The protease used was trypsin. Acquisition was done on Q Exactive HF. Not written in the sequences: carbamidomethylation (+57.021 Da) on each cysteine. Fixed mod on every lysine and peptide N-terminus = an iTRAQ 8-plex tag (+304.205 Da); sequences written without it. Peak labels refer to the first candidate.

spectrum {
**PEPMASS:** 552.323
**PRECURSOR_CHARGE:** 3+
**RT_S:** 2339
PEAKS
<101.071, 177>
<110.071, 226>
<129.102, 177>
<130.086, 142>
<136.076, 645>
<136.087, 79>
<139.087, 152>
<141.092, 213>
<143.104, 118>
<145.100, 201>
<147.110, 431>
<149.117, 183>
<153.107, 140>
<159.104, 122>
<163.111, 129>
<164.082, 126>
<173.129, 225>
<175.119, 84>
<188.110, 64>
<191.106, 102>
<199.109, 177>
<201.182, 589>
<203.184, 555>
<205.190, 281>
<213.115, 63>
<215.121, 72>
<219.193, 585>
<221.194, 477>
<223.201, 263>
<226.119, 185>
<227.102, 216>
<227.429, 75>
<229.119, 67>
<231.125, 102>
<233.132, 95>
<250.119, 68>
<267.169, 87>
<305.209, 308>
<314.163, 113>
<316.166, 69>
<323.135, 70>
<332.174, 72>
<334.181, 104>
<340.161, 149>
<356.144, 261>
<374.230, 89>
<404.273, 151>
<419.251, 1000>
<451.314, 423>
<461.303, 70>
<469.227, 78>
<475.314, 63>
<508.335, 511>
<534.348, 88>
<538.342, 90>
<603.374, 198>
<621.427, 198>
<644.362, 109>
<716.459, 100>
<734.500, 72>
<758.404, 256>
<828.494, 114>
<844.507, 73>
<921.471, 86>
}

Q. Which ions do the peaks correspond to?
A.
y1 451.314
y2 508.335
y4 734.500
b1 419.251
b3 644.362
b4 758.404
b5 921.471
int(PQN) 340.161
imm(Q) 101.071
imm(Y) 136.076
whole tag 305.209

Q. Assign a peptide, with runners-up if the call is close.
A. NPQNYLLGK
Confidence: strong, 90%

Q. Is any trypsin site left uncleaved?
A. Missed sites: 0.

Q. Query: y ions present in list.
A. y1, y2 and y4.

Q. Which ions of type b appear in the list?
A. b1, b3, b4 and b5.

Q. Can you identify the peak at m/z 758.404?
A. The ion b4 gives the peak at m/z 758.404; it corresponds to the first 4 residues (NPQN), charge 1+.